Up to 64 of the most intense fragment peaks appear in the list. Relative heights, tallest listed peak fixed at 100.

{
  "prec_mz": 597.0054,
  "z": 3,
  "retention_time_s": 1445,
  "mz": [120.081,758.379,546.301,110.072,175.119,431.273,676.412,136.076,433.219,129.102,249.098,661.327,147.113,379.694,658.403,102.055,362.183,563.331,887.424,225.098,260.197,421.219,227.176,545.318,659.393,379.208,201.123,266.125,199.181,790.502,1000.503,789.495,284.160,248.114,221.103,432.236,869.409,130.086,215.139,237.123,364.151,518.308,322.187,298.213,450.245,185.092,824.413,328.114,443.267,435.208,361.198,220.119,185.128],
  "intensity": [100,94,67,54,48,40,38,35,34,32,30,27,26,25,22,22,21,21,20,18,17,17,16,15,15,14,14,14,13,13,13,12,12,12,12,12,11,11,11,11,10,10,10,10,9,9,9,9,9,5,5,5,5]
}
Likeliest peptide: QHLALLLLEPDDQKR 0.99
PTMs: none
Chemical formula: C79H133N23O24
Calculated monoisotopic mass: 1787.9894 Da
Observed mass: 1787.994 Da
Peak labels:
- Imm-E, 102.055
- Imm-H, 110.072
- y1, 175.119
- int. LA, 185.128
- int. LL-CO, 199.181
- int. LL, 227.176
- b2-H2O, 248.114
- b2-NH3, 249.098
- b2, 266.125
- int. LAL, 298.213
- int. HLA, 322.187
- int. PDD, 328.114
- b3-H2O, 361.198
- b3-NH3, 362.183
- b3, 379.208
- y6^2, 379.694
- y3, 431.273
- b4-H2O, 432.236
- b4-NH3, 433.219
- y7-H2O^2, 435.208
- b4, 450.245
- b5-H2O, 545.318
- y4, 546.301
- b5, 563.331
- b6-H2O, 658.403
- b6-NH3, 659.393
- y5, 661.327
- b6, 676.412
- y6, 758.379
- b7, 789.495
- y7-H2O, 869.409
- y7, 887.424
- y8, 1000.503

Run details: Digestion was done with trypsin. Instrument: Q Exactive.